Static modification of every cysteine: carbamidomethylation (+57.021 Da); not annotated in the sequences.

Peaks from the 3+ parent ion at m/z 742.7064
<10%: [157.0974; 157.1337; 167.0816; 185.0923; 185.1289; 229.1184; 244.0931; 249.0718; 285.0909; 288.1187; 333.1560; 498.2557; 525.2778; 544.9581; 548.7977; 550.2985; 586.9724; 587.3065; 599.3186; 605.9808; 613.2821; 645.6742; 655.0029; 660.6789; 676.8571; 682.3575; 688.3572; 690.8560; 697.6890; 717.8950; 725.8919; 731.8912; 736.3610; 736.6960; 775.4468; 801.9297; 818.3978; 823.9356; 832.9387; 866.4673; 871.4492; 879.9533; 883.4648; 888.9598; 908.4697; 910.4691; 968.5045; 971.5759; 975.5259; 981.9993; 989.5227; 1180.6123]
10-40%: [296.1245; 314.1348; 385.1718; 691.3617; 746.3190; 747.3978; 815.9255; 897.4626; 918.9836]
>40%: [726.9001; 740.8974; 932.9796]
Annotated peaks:
* 249.0718 = y2
* 746.3190 = y7
* 525.2778 = b5
* 548.7977 = b10(2+)
* 599.3186 = b11(2+)
* 691.3617 = b13(2+)
* 740.8974 = b14(2+)
* 832.9387 = b16(2+)
* 897.4626 = b17(2+)
* 932.9796 = b18(2+)
* 989.5227 = b19(2+)
* 1180.6123 = b11-NH3
* 682.3575 = b13-H2O(2+)
* 731.8912 = b14-H2O(2+)
* 823.9356 = b16-H2O(2+)
* 736.6960 = precursor-H2O(3+)
* 157.0974 = int PS-CO
* 157.1337 = int AL-CO
* 167.0816 = int PS-H2O
* 185.0923 = int PS
* 185.1289 = int AL
* 229.1184 = int LD
* 288.1187 = int SEA
* 296.1245 = int PSE-H2O
* 314.1348 = int PSE
* 385.1718 = int PSEA
* 498.2557 = int PSEAL
* 613.2821 = int PSEALD
Rank 1: ARAPETRSQVTPSVPSEALDD 90%
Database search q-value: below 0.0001 | Order taken from the database: A1-E5, T6-V10, P12-S13, P15-S16

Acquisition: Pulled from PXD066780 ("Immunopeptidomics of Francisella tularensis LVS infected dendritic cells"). Note that the peptides were measured with no protease digestion. What were the spectra measured on? Q Exactive.